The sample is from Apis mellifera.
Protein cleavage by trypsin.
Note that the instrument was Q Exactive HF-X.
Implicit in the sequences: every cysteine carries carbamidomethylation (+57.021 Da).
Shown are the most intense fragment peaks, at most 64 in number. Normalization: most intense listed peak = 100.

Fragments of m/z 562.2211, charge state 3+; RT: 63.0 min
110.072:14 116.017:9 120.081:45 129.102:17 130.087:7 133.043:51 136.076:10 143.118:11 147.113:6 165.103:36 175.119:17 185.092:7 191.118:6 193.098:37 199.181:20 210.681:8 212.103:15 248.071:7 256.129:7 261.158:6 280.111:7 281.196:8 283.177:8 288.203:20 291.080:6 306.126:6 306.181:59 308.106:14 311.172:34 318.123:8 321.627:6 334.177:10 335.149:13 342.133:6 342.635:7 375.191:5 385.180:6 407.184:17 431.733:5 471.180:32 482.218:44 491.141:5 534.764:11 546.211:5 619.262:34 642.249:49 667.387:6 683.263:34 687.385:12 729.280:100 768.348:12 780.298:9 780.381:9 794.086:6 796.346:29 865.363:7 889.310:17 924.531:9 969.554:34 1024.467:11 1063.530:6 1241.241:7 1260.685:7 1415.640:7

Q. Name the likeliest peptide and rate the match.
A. M(ox)WHPDLCSCFCR
Assignment confidence: 0.95
Close rivals: none close

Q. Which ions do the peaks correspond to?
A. 175.119 -> y1 | 335.149 -> y2 | 482.218 -> y3 | 642.249 -> y4 | 321.627 -> y4++ | 729.280 -> y5 | 889.310 -> y6 | 471.180 -> b3 | 683.263 -> b5 | 342.133 -> b5++ | 796.346 -> b6 | 318.123 -> y2-NH3 | 407.184 -> b3-CH4SO | 619.262 -> b5-CH4SO | 306.126 -> a2 | 768.348 -> a6 | 110.072 -> Imm-H | 120.081 -> Imm-F | 133.043 -> Imm-C(cam)

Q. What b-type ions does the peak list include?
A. b3, b5 and b6.

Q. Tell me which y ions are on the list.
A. y1, y2, y3, y4, y5 and y6.